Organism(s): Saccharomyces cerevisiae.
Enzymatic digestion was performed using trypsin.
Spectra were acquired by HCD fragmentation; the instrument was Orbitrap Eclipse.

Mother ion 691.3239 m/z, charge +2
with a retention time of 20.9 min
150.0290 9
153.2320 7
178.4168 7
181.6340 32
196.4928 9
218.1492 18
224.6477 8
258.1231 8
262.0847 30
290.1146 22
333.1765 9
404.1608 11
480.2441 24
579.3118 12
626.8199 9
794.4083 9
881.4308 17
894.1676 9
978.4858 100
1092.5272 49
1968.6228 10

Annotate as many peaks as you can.
  218.1492 y2+ +AK
  333.1765 y3+ +D
  480.2441 y4+ +F
  579.3118 y5+ +V
  794.4083 y7+ +NT
  881.4308 y8+ +S
  978.4858 y9+ +P
  1092.5272 y10+ +N
  290.1146 b3+ +AAM(ox)
  404.1608 b4+ +N
  262.0847 int. M(ox)N

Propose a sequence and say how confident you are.
AAM(ox)NPSNTVFDAK
Estimated probability: 99%

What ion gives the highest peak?
Peak at m/z 978.4858, assigned y9+: the last 9 residues (PSNTVFDAK), charge 1+.